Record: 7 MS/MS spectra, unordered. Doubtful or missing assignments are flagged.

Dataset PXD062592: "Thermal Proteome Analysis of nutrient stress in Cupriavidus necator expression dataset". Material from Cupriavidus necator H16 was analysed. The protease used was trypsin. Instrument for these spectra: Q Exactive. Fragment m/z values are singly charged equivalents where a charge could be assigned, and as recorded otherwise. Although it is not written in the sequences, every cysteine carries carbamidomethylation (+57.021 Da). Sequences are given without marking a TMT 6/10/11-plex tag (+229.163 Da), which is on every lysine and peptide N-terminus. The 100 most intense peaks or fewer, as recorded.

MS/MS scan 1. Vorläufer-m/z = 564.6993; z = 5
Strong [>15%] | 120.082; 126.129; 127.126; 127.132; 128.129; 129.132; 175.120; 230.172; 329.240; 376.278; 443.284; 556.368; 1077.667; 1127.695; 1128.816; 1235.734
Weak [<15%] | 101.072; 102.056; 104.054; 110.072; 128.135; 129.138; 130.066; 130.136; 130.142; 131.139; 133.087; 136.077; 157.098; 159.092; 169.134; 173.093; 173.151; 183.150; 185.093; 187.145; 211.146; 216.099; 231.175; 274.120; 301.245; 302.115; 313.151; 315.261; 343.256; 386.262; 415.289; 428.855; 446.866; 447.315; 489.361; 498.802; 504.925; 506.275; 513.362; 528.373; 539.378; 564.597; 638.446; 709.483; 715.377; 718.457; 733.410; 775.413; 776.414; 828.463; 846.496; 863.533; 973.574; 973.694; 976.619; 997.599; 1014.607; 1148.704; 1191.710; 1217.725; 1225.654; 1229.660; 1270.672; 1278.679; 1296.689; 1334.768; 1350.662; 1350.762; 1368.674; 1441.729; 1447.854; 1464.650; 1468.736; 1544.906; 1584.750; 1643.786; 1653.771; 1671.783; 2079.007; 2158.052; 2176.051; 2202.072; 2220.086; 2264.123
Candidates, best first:
#1 VNIPSQVTFDTDSATIKPSFR + a calcium ion in place of two protons (+37.947 Da) (site open) (prob. 0.90)
Annotation: immonium Q 101.072 | immonium F 120.082 | reporter ion 126.129 | reporter ion 127.126 | reporter ion 127.132 | reporter ion 128.129 | reporter ion 128.135 | reporter ion 129.132 | reporter ion 129.138 | reporter ion 130.136 | reporter ion 130.142 | reporter ion 131.139 | y1+ 175.120 | intact tag 230.172 | intact tag isotope 231.175 | a1+ 301.245 | PSQ internal 313.151 | b1+ 329.240 | a2+ 415.289 | b2+ 443.284 | y4+ 506.275 | a3+ 528.373 | b3+ 556.368 | y5+ 863.533 | y6+ 976.619 | y7+ 1077.667 | y8+ 1148.704 | y9-H2O+ 1217.725 | y9+ 1235.734 | b10-H2O+ 1350.662 | y10+ 1350.762 | b10+ 1368.674 | b12+ 1584.750 | a13+ 1643.786 | b13-H2O+ 1653.771 | b13+ 1671.783 | y18+ 2264.123

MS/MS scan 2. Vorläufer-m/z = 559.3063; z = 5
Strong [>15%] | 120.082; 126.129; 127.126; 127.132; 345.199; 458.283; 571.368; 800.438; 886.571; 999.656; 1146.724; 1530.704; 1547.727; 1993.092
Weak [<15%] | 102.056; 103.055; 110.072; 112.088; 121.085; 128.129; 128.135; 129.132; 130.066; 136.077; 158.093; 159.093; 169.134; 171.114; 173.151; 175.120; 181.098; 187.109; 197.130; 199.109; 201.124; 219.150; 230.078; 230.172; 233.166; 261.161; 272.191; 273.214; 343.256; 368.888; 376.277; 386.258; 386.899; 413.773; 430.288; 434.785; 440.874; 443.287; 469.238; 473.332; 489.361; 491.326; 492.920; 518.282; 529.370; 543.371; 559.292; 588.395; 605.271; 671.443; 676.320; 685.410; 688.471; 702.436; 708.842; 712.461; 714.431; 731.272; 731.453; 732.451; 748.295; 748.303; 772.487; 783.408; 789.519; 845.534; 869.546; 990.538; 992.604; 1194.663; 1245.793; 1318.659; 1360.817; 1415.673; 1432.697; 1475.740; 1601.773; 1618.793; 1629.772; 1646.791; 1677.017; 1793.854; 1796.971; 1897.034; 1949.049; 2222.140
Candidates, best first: none found

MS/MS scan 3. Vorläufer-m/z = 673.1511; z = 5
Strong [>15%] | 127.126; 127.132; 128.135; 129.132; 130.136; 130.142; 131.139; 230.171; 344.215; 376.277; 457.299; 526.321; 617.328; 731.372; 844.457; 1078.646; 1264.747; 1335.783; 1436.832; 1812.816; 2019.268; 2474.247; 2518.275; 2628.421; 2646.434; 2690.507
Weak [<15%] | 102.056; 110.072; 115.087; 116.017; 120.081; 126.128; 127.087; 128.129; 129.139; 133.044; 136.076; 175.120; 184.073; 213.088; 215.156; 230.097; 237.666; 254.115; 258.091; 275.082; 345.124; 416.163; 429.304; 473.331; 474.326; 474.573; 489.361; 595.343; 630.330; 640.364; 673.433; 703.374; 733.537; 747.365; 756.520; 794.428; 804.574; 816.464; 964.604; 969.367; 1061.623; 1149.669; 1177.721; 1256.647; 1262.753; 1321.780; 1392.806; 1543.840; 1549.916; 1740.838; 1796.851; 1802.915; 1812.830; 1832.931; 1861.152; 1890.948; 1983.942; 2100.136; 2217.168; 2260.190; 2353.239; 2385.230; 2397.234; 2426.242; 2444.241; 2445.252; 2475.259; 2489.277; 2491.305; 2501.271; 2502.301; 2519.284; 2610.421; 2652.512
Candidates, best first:
#1 NLCNIPCSALLSSDITASVNCAKK and a potassium ion in place of a proton (+37.956 Da), position not fixed by the fragments (prob. 0.90)
Annotation: reporter ion 126.128 | reporter ion 127.126 | reporter ion 127.132 | reporter ion 128.129 | reporter ion 128.135 | reporter ion 129.132 | reporter ion 129.139 | reporter ion 130.136 | reporter ion 130.142 | reporter ion 131.139 | immonium C(cam) 133.044 | PC-CO internal 230.097 | intact tag 230.171 | PC internal 258.091 | CN internal 275.082 | b1+ 344.215 | PCS internal 345.124 | y1+ 376.277 | PCSA internal 416.163 | a2+ 429.304 | b2+ 457.299 | b3+ 617.328 | a4+ 703.374 | b4+ 731.372 | y2+ 733.537 | y3+ 804.574 | a5+ 816.464 | b5+ 844.457 | y4+ 964.604 | y5-NH3+ 1061.623 | y5+ 1078.646 | y6+ 1177.721 | y7+ 1264.747 | y8+ 1335.783 | y9+ 1436.832 | y10+ 1549.916 | b14+ 1812.816 | y19-NH3+ 2501.271 | y19+ 2518.275 | y19+ isotope 2519.284

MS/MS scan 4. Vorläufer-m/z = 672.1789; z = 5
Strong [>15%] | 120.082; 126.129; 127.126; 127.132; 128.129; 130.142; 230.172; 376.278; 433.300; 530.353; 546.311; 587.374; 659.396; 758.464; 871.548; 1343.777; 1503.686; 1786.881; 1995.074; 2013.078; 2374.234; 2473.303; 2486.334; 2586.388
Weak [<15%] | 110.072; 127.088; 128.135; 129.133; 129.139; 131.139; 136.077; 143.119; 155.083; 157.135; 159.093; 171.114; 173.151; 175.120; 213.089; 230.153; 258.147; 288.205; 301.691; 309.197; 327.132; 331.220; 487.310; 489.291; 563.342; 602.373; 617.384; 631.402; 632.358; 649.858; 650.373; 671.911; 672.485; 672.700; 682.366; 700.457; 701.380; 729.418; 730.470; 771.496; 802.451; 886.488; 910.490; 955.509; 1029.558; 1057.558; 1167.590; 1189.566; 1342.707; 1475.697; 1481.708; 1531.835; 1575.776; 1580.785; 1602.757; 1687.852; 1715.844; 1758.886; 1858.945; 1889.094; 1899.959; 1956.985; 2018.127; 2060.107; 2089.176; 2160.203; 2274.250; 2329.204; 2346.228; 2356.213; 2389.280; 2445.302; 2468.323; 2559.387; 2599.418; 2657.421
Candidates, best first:
#1 TASGIVIPDNAAEKPDQGEVLAIGPGK plus a sodium ion in place of a proton (+21.982 Da), site not determined (prob. 0.90)
Annotation: reporter ion 126.129 | GP-CO internal 127.088 | reporter ion 127.126 | reporter ion 127.132 | reporter ion 128.129 | reporter ion 128.135 | reporter ion 129.133 | reporter ion 129.139 | reporter ion 130.142 | reporter ion 131.139 | GI-CO internal 143.119 | GP internal 155.083 | GI internal 171.114 | PD internal 213.089 | intact tag 230.172 | SGI internal 258.147 | PDN internal 327.132 | b1+ 331.220 | y1+ 376.278 | y2+ 433.300 | EK internal 487.310 | b3+ 489.291 | y3+ 530.353 | b4+ 546.311 | y4+ 587.374 | a5+ 631.402 | b5+ 659.396 | y5+ 700.457 | a6+ 730.470 | b6+ 758.464 | y6+ 771.496 | b7+ 871.548 | y13+ 1531.835 | y14+ 1889.094 | y15+ 2018.127 | b16+ 2060.107 | y16+ 2089.176 | y17+ 2160.203 | y18+ 2274.250 | a19+ 2346.228 | b19-H2O+ 2356.213 | b19+ 2374.234 | y19+ 2389.280 | a20+ 2445.302 | y20-H2O+ 2468.323 | b20+ 2473.303 | y20+ 2486.334 | b21+ 2586.388 | y21+ 2599.418 | b22+ 2657.421

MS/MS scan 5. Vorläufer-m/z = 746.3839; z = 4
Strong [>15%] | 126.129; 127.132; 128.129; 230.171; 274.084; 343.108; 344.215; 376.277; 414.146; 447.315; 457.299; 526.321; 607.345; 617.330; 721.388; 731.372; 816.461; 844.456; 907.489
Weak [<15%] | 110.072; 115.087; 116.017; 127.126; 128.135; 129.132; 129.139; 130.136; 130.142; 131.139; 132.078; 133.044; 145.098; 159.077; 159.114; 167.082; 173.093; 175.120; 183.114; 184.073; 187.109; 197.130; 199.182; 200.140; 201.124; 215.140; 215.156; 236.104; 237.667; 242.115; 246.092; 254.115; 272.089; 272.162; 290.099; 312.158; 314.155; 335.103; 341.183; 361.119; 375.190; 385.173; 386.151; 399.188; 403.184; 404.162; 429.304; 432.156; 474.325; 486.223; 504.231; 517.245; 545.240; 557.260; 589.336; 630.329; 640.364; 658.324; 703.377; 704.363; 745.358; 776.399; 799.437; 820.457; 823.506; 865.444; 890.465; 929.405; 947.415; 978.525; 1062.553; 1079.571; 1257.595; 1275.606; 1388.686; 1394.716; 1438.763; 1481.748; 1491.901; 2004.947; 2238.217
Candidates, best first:
#1 NLCNIP(ox)CSALLSSDITASVNCAK (prob. 0.70)
Annotation: reporter ion 126.129 | reporter ion 127.126 | reporter ion 127.132 | reporter ion 128.129 | reporter ion 128.135 | reporter ion 129.132 | reporter ion 129.139 | reporter ion 130.136 | reporter ion 130.142 | reporter ion 131.139 | immonium C(cam) 133.044 | TA-CO internal 145.098 | SA internal 159.077 | SV-CO internal 159.114 | TA internal 173.093 | LS-H2O internal 183.114 | SV internal 187.109 | IT-H2O internal 197.130 | LS internal 201.124 | IT internal 215.140 | intact tag 230.171 | P(ox)C-CO internal 246.092 | SSD-H2O internal 272.089 | SAL internal 272.162 | P(ox)C internal 274.084 | SSD internal 290.099 | NIP(ox) internal 341.183 | P(ox)CS-H2O internal 343.108 | b1+ 344.215 | P(ox)CS internal 361.119 | y1+ 376.277 | LSSD internal 403.184 | a2+ 429.304 | P(ox)CSA internal 432.156 | y2+ 447.315 | b2+ 457.299 | P(ox)CSAL internal 545.240 | a3+ 589.336 | y3+ 607.345 | b3+ 617.330 | P(ox)CSALL internal 658.324 | y4-H2O+ 703.377 | y4-NH3+ 704.363 | y4+ 721.388 | b4+ 731.372 | a5+ 816.461 | y5+ 820.457 | b5+ 844.456 | y6-NH3+ 890.465 | y6+ 907.489 | y7+ 978.525 | y8-NH3+ 1062.553 | y8+ 1079.571 | b9-H2O+ 1257.595 | b9+ 1275.606 | b10+ 1388.686 | y11+ 1394.716 | y12+ 1481.748

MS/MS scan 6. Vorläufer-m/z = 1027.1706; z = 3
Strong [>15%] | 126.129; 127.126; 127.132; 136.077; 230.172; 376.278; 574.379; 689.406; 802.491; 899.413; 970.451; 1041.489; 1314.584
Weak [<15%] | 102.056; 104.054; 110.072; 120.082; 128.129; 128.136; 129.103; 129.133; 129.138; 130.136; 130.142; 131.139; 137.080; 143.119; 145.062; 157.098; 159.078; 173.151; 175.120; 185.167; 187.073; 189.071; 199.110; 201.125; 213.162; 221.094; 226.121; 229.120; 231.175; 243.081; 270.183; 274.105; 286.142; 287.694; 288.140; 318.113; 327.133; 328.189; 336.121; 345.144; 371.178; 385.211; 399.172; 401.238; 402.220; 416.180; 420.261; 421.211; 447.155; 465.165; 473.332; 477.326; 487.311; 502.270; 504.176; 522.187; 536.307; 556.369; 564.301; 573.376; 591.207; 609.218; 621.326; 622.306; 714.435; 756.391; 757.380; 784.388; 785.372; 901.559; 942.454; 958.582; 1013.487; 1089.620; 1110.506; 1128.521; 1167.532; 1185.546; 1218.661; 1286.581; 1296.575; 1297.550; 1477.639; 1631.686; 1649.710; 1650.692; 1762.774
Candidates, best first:
#1 GNYGYN(deam)AASGEYGDLVEMGVLDPTK (prob. 0.65)
#2 GN(deam)YGYNAASGEYGDLVEMGVLDPTK (prob. 0.20)
Annotation (first sequence): immonium E 102.056 | immonium M 104.054 | reporter ion 126.129 | reporter ion 127.126 | reporter ion 127.132 | reporter ion 128.129 | reporter ion 128.136 | GV-CO internal 129.103 | reporter ion 129.133 | reporter ion 129.138 | reporter ion 130.136 | reporter ion 130.142 | reporter ion 131.139 | immonium Y 136.077 | immonium Y isotope 137.080 | SG internal 145.062 | GV internal 157.098 | AS internal 159.078 | LV-CO internal 185.167 | N(deam)A internal 187.073 | MG internal 189.071 | PT internal 199.110 | DL-CO internal 201.125 | LV internal 213.162 | YG internal 221.094 | DL internal 229.120 | intact tag 230.172 | intact tag isotope 231.175 | GVL internal 270.183 | SGE internal 274.105 | GDL internal 286.142 | y3++ 287.694 | MGV internal 288.140 | EMG internal 318.113 | DLV internal 328.189 | GYN(deam) internal 336.121 | N(deam)AAS internal 345.144 | y1+ 376.278 | GDLV internal 385.211 | b2+ 401.238 | EYGD internal 465.165 | y2+ 477.326 | a3+ 536.307 | y3-H2O+ 556.369 | b3+ 564.301 | y3+ 574.379 | b4+ 621.326 | y4+ 689.406 | a5+ 756.391 | b5+ 784.388 | y5+ 802.491 | b6+ 899.413 | y6+ 901.559 | a7+ 942.454 | y7+ 958.582 | b7+ 970.451 | b8+ 1041.489 | y8+ 1089.620 | b9-H2O+ 1110.506 | b9+ 1128.521 | b10-H2O+ 1167.532 | b10+ 1185.546 | y9+ 1218.661 | b11-H2O+ 1296.575 | b11-NH3+ 1297.550 | b11+ 1314.584 | b12+ 1477.639 | b14-H2O+ 1631.686 | b14+ 1649.710 | b15+ 1762.774

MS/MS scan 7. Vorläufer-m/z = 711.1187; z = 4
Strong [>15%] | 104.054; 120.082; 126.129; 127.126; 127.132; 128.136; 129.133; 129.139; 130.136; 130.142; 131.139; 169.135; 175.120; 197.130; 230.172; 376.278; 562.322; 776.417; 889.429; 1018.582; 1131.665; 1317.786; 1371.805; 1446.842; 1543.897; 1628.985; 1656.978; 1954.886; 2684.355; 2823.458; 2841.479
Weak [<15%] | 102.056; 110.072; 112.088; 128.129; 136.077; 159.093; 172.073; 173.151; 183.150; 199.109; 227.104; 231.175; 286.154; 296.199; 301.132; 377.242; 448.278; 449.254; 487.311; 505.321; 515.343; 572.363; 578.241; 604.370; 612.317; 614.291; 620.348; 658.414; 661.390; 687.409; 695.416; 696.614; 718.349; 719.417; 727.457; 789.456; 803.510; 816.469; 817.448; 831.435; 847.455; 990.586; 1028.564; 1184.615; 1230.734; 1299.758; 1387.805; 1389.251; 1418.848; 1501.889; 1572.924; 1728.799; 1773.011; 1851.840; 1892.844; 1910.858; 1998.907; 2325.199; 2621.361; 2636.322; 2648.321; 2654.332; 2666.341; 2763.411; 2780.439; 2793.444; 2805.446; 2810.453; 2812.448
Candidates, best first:
#1 MNKGELVSAIAAEAELSNAAAER + a calcium ion in place of two protons (+37.947 Da) (site open) (prob. 0.75)
Annotation: immonium E 102.056 | immonium M 104.054 | immonium R-NH3 112.088 | reporter ion 126.129 | reporter ion 127.126 | reporter ion 127.132 | reporter ion 128.129 | reporter ion 128.136 | reporter ion 129.133 | reporter ion 129.139 | reporter ion 130.136 | reporter ion 130.142 | reporter ion 131.139 | y1+ 175.120 | intact tag 230.172 | intact tag isotope 231.175 | y2-H2O+ 286.154 | y6-NH3+ 614.291 | y7+ 718.349 | y8+ 831.435 | a5+ 990.586 | b5+ 1018.582 | b6+ 1131.665 | b7+ 1230.734 | b8-H2O+ 1299.758 | b10+ 1501.889 | b11+ 1572.924 | b18+ 2325.199 | parent+ 2841.479